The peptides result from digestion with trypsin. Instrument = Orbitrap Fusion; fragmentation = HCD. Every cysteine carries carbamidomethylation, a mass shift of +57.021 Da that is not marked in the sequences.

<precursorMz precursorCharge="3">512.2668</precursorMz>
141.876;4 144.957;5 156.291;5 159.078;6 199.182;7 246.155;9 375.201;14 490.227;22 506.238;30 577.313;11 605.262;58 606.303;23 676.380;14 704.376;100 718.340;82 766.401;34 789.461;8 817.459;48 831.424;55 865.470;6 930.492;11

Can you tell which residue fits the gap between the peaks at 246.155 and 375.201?
Gap 129.046: glutamine (Q) with deamidation, residue mass 129.043.

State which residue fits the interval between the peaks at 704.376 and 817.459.
That is a gap of 113.083, so it matches leucine or isoleucine (L/I) (residue mass 113.084).

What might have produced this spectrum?
RGEYVVLLDDQ(+0.98)AR
Confidence: 0.98

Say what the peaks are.
y2 = 246.155, y3 = 375.201, y4 = 490.227, b4 = 506.238, a6 = 676.380, b6 = 704.376, y6 = 718.340, a7 = 789.461, b7 = 817.459, y7 = 831.424, y8 = 930.492

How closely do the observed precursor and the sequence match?
Calculation gives m/z 512.2669, hence an error of -0.1 ppm.